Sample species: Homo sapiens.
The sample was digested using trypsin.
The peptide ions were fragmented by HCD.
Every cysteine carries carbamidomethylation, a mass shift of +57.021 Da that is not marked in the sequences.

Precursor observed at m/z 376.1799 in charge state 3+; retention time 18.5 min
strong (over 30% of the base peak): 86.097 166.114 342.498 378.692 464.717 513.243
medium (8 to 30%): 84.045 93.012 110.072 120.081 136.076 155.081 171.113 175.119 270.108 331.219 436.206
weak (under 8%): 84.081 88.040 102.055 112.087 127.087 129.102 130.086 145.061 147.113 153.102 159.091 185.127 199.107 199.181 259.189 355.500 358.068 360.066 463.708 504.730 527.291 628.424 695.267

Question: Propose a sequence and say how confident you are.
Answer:
1. TPGDFYDRR (very strong, 99%)

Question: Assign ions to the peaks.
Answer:
ion	m/z
y1	175.12
y2	331.22
y2 2+	166.11
y5 2+	378.69
y6 2+	436.21
y7 2+	464.72
y8 2+	513.24
y8 3+	342.50
b2	199.11
y8-NH3 2+	504.73
a2	171.11
int PG-CO	127.09
int PG	155.08
int PGD	270.11
int PGDFYD	695.27
imm D	88.04
imm R-NH3	112.09
imm F	120.08
imm Y	136.08